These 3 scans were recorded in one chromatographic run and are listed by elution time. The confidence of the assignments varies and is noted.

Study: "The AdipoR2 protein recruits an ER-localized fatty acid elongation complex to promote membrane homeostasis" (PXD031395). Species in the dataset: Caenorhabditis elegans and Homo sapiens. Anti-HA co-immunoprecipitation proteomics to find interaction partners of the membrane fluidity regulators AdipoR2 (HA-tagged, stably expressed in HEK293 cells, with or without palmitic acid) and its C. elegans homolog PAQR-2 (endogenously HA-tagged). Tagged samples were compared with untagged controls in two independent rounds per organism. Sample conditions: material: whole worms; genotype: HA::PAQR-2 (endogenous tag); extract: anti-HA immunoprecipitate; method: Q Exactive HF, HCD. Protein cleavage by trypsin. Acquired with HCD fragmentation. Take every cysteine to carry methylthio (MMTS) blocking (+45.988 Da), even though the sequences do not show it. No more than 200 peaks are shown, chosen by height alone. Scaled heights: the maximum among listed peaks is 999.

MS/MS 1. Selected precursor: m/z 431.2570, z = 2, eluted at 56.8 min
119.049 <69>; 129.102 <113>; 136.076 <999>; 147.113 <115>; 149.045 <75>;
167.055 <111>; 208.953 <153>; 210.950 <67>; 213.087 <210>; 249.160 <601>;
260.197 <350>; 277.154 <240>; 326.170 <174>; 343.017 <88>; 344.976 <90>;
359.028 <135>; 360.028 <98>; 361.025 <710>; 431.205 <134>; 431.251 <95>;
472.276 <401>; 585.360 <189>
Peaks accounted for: 129.102: y_1-H2O, 136.076: immonium Y, 147.113: y_1, 213.087: PD internal, 249.160: a_2, 260.197: y_2, 277.154: b_2, 326.170: IPD internal, 472.276: y_4, 585.360: y_5
Best hit: YLIPDLK [moderate]

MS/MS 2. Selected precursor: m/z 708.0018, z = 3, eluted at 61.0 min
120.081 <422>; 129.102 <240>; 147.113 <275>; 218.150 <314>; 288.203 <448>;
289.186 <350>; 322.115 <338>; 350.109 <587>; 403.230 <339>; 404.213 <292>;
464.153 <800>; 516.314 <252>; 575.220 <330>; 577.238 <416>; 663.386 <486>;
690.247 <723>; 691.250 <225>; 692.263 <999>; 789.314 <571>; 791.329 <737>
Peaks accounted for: none
Best hit: not identified

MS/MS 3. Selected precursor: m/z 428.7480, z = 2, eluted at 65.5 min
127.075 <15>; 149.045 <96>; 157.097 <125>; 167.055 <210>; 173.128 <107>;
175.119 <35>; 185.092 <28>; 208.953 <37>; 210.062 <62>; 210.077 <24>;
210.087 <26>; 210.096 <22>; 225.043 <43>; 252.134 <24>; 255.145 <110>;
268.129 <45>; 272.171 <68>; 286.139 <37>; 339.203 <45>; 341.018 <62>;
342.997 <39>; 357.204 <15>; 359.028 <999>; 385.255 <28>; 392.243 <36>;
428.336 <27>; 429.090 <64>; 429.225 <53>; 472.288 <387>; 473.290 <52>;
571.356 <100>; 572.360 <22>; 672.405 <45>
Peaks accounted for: 157.097: a_2, 175.119: y_1, 185.092: b_2, 255.145: y_2-NH3, 268.129: b_3-H2O, 272.171: y_2, 286.139: b_3, 571.356: y_5, 572.360: y_5 isotope, 672.405: y_6
Best hit: SPTLSVPR [weak]